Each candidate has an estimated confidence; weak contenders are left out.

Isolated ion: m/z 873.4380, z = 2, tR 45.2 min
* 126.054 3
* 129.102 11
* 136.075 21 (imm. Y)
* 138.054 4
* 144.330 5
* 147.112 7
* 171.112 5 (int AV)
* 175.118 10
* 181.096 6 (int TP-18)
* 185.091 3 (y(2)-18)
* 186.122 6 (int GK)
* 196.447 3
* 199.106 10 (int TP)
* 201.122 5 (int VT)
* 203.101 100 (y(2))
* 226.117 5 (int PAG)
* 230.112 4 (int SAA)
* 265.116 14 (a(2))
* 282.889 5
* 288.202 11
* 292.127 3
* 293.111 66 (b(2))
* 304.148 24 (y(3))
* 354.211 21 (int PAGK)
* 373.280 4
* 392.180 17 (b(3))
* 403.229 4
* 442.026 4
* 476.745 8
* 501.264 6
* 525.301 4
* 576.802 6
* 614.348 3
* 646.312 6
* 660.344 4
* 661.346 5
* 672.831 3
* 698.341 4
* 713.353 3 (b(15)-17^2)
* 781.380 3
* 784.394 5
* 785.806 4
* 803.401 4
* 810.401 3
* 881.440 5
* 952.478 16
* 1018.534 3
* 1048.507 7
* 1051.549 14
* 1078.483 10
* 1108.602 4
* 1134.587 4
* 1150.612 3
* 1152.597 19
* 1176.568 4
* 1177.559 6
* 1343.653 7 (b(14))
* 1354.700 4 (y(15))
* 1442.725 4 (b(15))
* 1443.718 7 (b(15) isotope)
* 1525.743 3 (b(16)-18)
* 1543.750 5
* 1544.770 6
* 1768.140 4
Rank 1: YEVPAGKPSQGSAAVTPS
Assignment confidence: 90%
Chemical formula: C76H120N20O27; Monoisotopic mass: 1744.8632 Da; Precursor error: -1.0 ppm; Intensity explained: 57%; Bond coverage: 5 of 17; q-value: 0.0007; Protein's organism: Sparus aurata; Neutral mass: 1744.861 Da; Residues the ladder does not order: Y1-E2, P4-A14, P17-S18

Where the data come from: Material from Sparus aurata was analysed. The sample: material: skin mucus; treatment: hypoxia. The peptides come from proteins digested with trypsin. Recorded on Q Exactive.